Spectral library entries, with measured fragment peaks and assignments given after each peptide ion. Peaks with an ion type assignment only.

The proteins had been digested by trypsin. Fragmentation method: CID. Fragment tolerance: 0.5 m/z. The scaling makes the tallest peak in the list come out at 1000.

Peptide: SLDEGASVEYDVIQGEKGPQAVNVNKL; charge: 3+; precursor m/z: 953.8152
555.27/47 [b6-H2O+] 741.60/40 [y14++] 798.15/65 [y15++] 904.94/106 [y17++] 986.92/250 [y18++]
1051.36/811 [b10+ or y19++] 1100.99/442 [y20++] 1144.53/1000 [y21++] 1179.98/403 [y22++] 1194.30/35 [b23++]
1208.60/729 [y23++] 1272.97/298 [y24++] 1330.60/715 [y25++]
Estimated probability: 99%